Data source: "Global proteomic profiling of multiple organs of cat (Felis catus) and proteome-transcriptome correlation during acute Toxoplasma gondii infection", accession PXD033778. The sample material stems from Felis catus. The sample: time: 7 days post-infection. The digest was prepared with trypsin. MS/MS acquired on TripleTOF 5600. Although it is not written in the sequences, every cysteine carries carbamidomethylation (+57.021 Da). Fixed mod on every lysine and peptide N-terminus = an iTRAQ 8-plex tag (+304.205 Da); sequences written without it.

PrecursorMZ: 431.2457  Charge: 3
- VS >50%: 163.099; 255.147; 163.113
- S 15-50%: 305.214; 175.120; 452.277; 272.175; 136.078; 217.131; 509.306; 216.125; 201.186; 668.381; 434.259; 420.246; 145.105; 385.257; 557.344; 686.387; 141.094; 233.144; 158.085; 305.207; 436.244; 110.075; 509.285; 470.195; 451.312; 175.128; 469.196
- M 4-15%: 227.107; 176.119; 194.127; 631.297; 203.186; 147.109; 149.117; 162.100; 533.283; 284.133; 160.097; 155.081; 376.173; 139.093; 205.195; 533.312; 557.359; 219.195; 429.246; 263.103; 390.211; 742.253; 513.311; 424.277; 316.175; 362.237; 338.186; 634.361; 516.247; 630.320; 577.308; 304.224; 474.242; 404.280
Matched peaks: [(175.12, "y_1 +R"), (272.18, "y_2 +P"), (385.26, "y_3 +I"), (557.34, "y_5 +TA"), (686.39, "y_6 +E"), (452.28, "b_1 +F"), (509.31, "b_2 +G"), (255.15, "y_2-NH3"), (668.38, "y_6-H2O"), (305.21, "intact tag")]
Candidates:
#1 FGPETAIPR (almost certain, 99%)
PTMs: only the fixed ones; Share of listed intensity explained: 27%; Cleavages seen: 7 of 8; Organism: Felis catus; Measured neutral mass: 1290.715 Da